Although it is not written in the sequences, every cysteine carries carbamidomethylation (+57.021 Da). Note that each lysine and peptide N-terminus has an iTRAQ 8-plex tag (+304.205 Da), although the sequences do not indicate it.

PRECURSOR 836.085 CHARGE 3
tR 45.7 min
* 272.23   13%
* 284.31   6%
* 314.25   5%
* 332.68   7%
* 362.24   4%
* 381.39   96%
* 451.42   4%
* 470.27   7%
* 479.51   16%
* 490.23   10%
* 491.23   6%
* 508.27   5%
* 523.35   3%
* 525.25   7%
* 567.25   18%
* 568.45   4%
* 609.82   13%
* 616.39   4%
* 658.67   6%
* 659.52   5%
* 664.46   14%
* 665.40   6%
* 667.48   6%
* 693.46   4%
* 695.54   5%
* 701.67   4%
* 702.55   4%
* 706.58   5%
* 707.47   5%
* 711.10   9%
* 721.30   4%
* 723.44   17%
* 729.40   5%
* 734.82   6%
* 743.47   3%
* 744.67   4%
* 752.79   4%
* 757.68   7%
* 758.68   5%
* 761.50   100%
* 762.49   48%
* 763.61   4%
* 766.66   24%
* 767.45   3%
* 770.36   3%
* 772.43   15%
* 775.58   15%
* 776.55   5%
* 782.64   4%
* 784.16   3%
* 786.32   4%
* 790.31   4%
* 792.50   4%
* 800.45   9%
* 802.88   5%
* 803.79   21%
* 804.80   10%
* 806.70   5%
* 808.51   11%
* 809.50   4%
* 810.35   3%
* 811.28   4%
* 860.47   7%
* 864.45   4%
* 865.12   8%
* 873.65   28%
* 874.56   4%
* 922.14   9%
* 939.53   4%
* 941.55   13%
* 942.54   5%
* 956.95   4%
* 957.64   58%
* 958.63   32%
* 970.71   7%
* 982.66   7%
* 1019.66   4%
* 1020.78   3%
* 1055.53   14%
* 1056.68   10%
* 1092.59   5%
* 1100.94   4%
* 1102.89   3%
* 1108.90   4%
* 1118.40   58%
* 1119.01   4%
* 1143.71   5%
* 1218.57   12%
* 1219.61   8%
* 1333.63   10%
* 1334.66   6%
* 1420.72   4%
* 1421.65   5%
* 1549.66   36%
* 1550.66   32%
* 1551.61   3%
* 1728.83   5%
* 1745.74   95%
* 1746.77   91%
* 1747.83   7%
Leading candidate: GYTSDLNYDSEPVPPPPTPR (near certain, 99%)
Mods: only the fixed ones | Elemental formula: C105[13C]7H168N27[15N]O37 | Intensity explained: 73% | Neutral mass: 2505.233 Da | Order not shown by the fragments: T3-L6, P17-T18, P19-R20
Peak labels: 272.23 y(2) | 362.24 b(1) | 381.39 y(7)++ | 470.27 y(4) | 479.51 y(9)++ | 525.25 b(2) | 567.25 y(5) | 609.82 b(8)++ | 664.46 y(6) | 665.40 y(6) 13C | 711.10 b(10)++ | 743.47 y(7)-H2O | 761.50 y(7) | 762.49 y(7) 13C | 766.66 b(11)-H2O++ | 775.58 b(11)++ | 800.45 a(5) | 860.47 y(8) | 873.65 b(13)++ | 922.14 b(14)++ | 939.53 y(9)-H2O | 941.55 b(6) | 942.54 b(6) 13C | 957.64 y(9) | 958.63 y(9) 13C | 970.71 b(15)++ | 1055.53 b(7) | 1056.68 b(7) 13C | 1118.40 b(18)++ | 1218.57 b(8) | 1219.61 b(8) 13C | 1333.63 b(9) | 1334.66 b(9) 13C | 1420.72 b(10) | 1549.66 b(11) | 1550.66 b(11) 13C | 1745.74 b(13) | 1746.77 b(13) 13C

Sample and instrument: The sample was sourced from Rattus rattus. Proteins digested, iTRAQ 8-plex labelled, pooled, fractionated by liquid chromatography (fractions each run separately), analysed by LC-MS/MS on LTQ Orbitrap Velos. Recorded for this sample: material: INS-1E insulinoma cells; strain: INS-1E. Proteins were proteolysed with trypsin. Mass spectrometer: LTQ Orbitrap Velos. Fragmentation method: CID. Expect fragment mass errors of up to 0.5 m/z.